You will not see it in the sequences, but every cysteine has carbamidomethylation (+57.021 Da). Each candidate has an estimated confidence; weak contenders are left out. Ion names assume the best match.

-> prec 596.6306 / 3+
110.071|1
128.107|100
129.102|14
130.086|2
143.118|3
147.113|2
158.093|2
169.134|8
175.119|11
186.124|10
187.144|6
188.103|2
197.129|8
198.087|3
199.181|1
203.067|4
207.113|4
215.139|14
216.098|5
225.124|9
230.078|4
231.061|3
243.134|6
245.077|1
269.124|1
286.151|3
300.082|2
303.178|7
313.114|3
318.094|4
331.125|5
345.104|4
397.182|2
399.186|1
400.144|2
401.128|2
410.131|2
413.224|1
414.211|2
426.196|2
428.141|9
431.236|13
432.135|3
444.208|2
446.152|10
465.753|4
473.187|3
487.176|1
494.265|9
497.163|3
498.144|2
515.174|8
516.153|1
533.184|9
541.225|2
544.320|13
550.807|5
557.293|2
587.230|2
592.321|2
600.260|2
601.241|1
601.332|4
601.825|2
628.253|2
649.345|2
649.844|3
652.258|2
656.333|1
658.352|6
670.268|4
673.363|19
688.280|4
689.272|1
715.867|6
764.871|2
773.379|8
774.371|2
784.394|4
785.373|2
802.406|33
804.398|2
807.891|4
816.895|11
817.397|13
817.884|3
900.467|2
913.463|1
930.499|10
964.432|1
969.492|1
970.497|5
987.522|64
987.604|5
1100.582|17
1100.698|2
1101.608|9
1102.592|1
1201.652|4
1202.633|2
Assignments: y1 (175.119) | y2 (303.178) | y3 (431.236) | y4 (544.320) | y5 (673.363) | y6 (802.406) | y7 (930.499) | y7^2 (465.753) | y8 (987.522) | y8^2 (494.265) | y9^2 (550.807) | y10 (1201.652) | y10^2 (601.332) | y11^2 (658.352) | y12^2 (715.867) | y13^2 (773.379) | y14^2 (816.895) | b2 (243.134) | b4 (473.187) | b5 (587.230) | b6 (688.280) | y1-NH3 (158.093) | y2-NH3 (286.151) | y3-H2O (413.224) | y3-NH3 (414.211) | y5-NH3 (656.333) | y6-H2O (784.394) | y6-NH3 (785.373) | y8-NH3 (970.497) | y10-H2O^2 (592.321) | y11-H2O^2 (649.345) | y11-NH3^2 (649.844) | y13-NH3^2 (764.871) | y14-H2O^2 (807.891) | b2-H2O (225.124) | b6-H2O (670.268) | a1 (128.107) | a2 (215.139) | GK internal (186.124) | NT-CO internal (188.103) | NT-H2O internal (198.087) | SD internal (203.067) | NT internal (216.098) | DN internal (230.078) | DD internal (231.061) | SDD-H2O internal (300.082) | DNT-H2O internal (313.114) | SDD internal (318.094) | DNT internal (331.125) | DDN internal (345.104) | SDDN internal (432.135) | DNTI internal (444.208) | DDNT internal (446.152) | y14^2 isotope (817.397)
Proposed sequence: (+42.01)-LSDDNTIGKEEIQQR
Est. probability: 0.99
Formula: C73H122N22O30 | Theoretical neutral mass: 1786.8697 Da | Mass error: +0.1 ppm | From protein: Spectrin alpha chain, non-erythrocytic 1 (SPTAN1, Q13813) | Location: 1830-1844 | Organism: Homo sapiens

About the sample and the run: The biological material was derived from Homo sapiens. Sample conditions: clinical group: histologically normal; time: adult; material: retina; extract: SDS-PAGE gel protein fractionation; method: gel fractionation, LTQ Orbitrap Elite; fraction: 04. Peptides were produced with trypsin as the protease. Fragment ions were generated by HCD.